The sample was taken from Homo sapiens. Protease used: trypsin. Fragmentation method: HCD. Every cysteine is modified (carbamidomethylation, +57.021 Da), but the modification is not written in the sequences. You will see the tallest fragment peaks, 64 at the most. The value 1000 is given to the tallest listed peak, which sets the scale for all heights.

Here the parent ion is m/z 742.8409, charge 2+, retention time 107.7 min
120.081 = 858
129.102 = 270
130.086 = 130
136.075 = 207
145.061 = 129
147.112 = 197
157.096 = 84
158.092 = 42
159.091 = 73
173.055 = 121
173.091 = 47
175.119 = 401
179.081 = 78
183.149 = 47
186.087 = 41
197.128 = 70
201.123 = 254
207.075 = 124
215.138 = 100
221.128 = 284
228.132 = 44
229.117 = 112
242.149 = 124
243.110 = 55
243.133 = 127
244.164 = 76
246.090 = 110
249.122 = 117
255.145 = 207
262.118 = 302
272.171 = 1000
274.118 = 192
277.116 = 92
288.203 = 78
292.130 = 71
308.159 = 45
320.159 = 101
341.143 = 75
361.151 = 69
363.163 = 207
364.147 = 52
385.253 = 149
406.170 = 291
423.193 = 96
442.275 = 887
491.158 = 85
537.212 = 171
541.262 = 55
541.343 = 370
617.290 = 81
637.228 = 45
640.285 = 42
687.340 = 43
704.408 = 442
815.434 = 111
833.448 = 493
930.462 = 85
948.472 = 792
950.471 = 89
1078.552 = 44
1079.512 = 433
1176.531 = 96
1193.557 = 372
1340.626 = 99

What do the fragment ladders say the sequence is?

Since the precursor at m/z 742.8409 has charge 2+, its neutral mass is 1483.667 Da.

y series read C-terminus first; origin at water plus a proton (19.018):
y1 175.119: +156.101 = R
y2 272.171: +97.052 = P
y3 385.253: +113.082 = L/I
y4 442.275: +57.022 = G
y5 541.343: +99.068 = V
y6 704.408: +163.065 = Y
y7 833.448: +129.040 = E
y8 948.472: +115.024 = D
y9 1079.512: +131.040 = M
y10 1193.557: +114.045 = N
y11 1340.626: +147.069 = F
From the final y ion to the whole peptide (MH+): 144.05 = possibly G + S (order not shown)

b ions read from the N-terminal end; the starting point is a proton (1.007):
b? 145.061: +144.054 = possibly G + S (order not shown)
b? 292.130: +147.069 = F
b? 406.170: +114.040 = N
b? 537.212: +131.042 = M

That gives [144.054]FNMDEYVGLPR; these steps do not settle the rest. Any L could be I.

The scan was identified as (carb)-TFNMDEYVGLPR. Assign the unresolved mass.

(carb)-T weighs 144.053, for the gap of 144.054.
The peptide's calculated mass is 1483.677 Da.

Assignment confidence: very high, 99%
Peak labels:
ion	m/z
y2+	272.171
y4+	442.275
F immonium	120.081
y8+	948.472
y7+	833.448
y6+	704.408
y9+	1079.512
y1+	175.119
y10+	1193.557
y5+	541.343
internal FN	262.118
b3+	406.170
internal VG-CO	129.102
Y immonium	136.075
y2-NH3+	255.145
b2-H2O+	274.118
b4+	537.212
y3+	385.253
b1+	145.061
y7-H2O+	815.434
internal NM	246.090
internal YVG	320.159
y11+	1340.626
y10-NH3+	1176.531
y8-H2O+	930.462
internal VG	157.096
b2+	292.130
y1-NH3+	158.092